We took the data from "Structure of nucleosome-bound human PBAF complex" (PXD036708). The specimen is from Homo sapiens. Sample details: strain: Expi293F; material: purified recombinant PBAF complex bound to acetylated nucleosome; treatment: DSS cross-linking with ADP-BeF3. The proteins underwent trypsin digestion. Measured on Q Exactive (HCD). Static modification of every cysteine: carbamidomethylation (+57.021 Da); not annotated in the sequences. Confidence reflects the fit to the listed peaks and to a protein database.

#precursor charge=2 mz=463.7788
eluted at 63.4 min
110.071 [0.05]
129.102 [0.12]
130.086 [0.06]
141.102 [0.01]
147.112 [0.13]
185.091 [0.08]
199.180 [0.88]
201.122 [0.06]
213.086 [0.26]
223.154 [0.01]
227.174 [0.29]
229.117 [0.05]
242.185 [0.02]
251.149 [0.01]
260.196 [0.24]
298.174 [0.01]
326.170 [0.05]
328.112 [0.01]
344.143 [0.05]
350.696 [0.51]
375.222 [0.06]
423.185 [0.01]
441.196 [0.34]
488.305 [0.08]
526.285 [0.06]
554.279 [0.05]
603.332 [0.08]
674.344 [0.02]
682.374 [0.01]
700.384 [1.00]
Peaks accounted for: 147.112 is y1 +K, 260.196 is y2 +L, 375.222 is y3 +D, 488.305 is y4 +I, 603.332 is y5 +D, 700.384 is y6 +P, 350.696 is y6 2+, 227.174 is b2 +LI, 129.102 is y1-H2O, 130.086 is y1-NH3, 242.185 is y2-H2O, 682.374 is y6-H2O, 199.180 is a2, 185.091 is PD-CO internal, 201.122 is DI-CO internal, 213.086 is PD internal, 229.117 is DI internal, 326.170 is IPD internal, 344.143 is DID internal, 441.196 is PDID internal, 554.279 is PDIDL internal
Match: LIPDIDLK
P(correct): 0.99
Mods: none
Theoretical neutral mass: 925.5484 Da
Intensity explained: 96%
Bonds covered: 6 of 7
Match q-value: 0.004
From protein: SWI/SNF complex subunit SMARCC1 (SMARCC1, Q92922)
Location: 172-179
Species: Homo sapiens
Observed mass: 925.543 Da
Residues the ladder does not order: none